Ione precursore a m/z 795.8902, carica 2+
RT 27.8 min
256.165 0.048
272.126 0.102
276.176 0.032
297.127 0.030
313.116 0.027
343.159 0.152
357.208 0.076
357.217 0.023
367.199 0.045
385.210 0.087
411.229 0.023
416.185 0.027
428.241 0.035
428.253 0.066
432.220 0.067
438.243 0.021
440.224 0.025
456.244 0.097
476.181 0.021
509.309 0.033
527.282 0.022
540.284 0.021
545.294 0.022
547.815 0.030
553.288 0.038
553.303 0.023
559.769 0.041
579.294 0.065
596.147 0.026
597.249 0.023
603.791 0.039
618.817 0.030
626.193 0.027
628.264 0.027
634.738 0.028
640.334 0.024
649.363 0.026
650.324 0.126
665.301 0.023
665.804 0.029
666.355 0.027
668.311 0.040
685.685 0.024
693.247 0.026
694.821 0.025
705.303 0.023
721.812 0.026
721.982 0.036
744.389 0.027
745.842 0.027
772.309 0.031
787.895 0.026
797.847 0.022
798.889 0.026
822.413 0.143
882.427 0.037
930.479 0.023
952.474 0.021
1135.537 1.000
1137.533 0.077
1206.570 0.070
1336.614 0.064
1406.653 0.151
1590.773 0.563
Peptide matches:
1. LAAEAPSETAAFEQR | 0.99
Mods: none
Elemental formula: C68H107N19O25
Backbone bonds with an ion: 10 of 14
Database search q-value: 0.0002
Observed mass: 1589.766 Da
Order not shown by the fragments: L1-A2, T9-A10, E13-R15
What each peak is:
256.165: b3
272.126: int AAE
343.159: int AAEA
367.199: b4-H2O
385.210: b4
428.253: a5
432.220: y3
438.243: b5-H2O
456.244: b5
553.303: b6
559.769: y10-NH3++
579.294: y4
603.791: y11++
640.334: b7
650.324: y5
668.311: y12++
694.821: y13-H2O++
822.413: y7
1135.537: y10
1206.570: y11
1406.653: y13
1590.773: parent

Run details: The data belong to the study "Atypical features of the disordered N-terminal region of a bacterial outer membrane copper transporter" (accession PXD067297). Organism of origin: Caulobacter vibrioides NA1000. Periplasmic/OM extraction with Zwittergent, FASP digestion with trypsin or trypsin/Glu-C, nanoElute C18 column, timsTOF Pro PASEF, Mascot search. The digesting enzyme was trypsin. Which instrument? timsTOF Pro.